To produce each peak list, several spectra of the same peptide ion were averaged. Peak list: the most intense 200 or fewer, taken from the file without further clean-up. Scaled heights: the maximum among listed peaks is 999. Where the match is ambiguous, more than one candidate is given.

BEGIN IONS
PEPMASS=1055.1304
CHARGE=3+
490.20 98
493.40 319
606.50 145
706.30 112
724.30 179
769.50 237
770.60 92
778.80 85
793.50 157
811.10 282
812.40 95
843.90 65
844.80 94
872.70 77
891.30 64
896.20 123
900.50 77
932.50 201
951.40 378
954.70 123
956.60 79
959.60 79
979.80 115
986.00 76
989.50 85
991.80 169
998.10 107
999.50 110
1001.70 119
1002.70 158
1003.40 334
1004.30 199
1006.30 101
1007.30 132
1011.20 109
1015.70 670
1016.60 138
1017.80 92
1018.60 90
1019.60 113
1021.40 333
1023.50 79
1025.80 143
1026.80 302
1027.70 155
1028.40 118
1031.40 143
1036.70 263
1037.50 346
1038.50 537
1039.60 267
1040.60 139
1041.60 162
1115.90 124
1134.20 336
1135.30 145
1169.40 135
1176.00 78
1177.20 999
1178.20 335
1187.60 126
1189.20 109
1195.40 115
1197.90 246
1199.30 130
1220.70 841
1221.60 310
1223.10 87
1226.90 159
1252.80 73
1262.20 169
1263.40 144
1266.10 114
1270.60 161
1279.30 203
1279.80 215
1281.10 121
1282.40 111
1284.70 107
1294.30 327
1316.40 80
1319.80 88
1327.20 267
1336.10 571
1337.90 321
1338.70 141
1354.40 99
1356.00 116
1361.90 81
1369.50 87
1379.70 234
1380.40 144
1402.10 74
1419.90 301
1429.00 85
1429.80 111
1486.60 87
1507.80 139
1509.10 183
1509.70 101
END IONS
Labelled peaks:
| m/z | ion |
|---|---|
| 490.20 | b4 |
| 493.40 | y4 |
| 724.30 | b6 |
| 932.50 | y7 |
| 951.40 | y15 2+ |
| 1003.40 | b9-H2O |
| 1004.30 | b9-H2O isotope |
| 1015.70 | b17 2+ or y16 2+ |
| 1021.40 | b9 |
| 1134.20 | y9 |
| 1135.30 | y9 isotope |
| 1177.20 | y19 2+ |
| 1197.90 | b20 2+ |
| 1220.70 | y20 2+ |
| 1294.30 | y21 2+ |
| 1336.10 | b22 2+ |
| 1337.90 | y22 2+ |
| 1379.70 | b23 2+ |
| 1419.90 | b24-H2O 2+ |
| 1429.00 | b24 2+ |
| 1509.10 | b25 2+ |
Ranking:
#1 DTC[+57.0215]LSFSPLLQNMMDEFSDYYLSVC[+57.0215]K	0.99
Chemical formula: C138H207N31O46S4; Calculated monoisotopic mass: 3162.3694 Da; Share of listed intensity explained: 40%; From protein: UDP-glucuronosyltransferase 2B37 (Ugt2b37, P19488); Location: 104-129; Taxon: Rattus norvegicus

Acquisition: Sample species: Rattus norvegicus. Precursors were fragmented using CID. Fragment m/z values are accurate only to about 0.5.